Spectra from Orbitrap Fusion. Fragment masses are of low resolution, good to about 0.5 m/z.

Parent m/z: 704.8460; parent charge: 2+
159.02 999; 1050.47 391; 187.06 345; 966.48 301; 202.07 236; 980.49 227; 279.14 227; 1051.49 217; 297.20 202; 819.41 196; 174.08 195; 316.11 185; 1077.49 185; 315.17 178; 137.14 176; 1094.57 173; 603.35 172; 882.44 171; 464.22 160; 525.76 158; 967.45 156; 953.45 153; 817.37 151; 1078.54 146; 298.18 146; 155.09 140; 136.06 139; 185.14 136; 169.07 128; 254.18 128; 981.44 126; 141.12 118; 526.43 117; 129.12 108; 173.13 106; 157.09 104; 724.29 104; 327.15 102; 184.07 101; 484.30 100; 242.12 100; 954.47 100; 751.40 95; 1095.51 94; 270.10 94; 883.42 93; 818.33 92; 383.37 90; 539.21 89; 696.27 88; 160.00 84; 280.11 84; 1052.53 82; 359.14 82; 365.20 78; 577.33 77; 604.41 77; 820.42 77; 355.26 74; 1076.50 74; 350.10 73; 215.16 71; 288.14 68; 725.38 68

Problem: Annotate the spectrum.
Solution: {"y1": 155.09, "y2": 254.18, "y3": 383.37, "y5": 603.35, "y7": 819.41, "y8": 966.48, "y9": 1094.57, "b2": 202.07, "b3": 315.17, "y1-H2O": 137.14, "y3-H2O": 365.20, "y9-H2O": 1076.50, "y9-NH3": 1077.49, "b2-H2O": 184.07, "b2-NH3": 185.14, "b3-H2O": 297.20, "a2": 174.08, "imm Y": 136.06, "y7 isotope": 820.42, "y8 isotope": 967.45, "y9-NH3 isotope": 1078.54, "y9 isotope": 1095.51}

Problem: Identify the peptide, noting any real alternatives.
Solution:
- NSIQFTDGYEVK[Label:13C(6)15N(2)]	0.99

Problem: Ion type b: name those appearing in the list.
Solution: b2 and b3.

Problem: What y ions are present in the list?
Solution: y1, y2, y3, y5, y7, y8 and y9.

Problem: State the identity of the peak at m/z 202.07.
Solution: At m/z 202.07 the ion is b2, which denotes the first 2 residues (NS), charge 1+.

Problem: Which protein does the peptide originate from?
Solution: Ribosomal protein S6 kinase alpha-3 (RPS6KA3, P51812), residues 414 to 425.